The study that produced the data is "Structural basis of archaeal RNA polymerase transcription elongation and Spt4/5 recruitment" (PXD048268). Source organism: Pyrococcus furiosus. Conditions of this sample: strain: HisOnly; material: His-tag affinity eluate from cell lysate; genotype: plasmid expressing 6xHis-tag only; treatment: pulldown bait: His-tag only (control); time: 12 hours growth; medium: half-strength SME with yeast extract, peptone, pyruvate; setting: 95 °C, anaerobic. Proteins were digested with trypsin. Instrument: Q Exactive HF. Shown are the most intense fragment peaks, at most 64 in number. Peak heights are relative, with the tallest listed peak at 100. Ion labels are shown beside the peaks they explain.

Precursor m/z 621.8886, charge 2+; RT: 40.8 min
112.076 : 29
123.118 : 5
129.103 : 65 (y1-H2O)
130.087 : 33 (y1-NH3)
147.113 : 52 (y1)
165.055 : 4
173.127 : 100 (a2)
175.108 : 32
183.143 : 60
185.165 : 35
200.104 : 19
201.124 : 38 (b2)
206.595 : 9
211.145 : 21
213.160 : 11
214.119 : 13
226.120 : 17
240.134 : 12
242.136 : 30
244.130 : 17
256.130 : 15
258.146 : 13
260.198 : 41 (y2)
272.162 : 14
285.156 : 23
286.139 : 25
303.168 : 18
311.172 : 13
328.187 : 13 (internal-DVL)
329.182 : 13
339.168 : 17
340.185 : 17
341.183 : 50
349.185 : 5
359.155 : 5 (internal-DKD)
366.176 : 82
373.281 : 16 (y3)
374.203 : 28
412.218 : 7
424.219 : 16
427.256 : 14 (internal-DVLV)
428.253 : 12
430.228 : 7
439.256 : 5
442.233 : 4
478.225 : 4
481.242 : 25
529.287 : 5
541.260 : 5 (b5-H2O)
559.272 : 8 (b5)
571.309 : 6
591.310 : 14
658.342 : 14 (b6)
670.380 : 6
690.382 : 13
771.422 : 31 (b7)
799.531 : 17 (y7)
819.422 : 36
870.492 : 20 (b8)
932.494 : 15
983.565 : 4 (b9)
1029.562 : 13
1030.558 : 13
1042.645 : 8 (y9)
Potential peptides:
1. SLDKDVLVILK [0.99]
Modified residues: none; Elemental formula: C57H103N13O17; Theoretical neutral mass: 1241.7595 Da; Explained intensity: 36%; From protein: Putative snRNP Sm-like protein (PF1542, Q8U0P4); Protein positions: 12-22
Looks chimeric with: VIPIEVLESSR [z=2] - b2 213.160, y3 349.185, y4 478.225, y5 591.310, y6 690.382, y7 819.422, y9 1029.562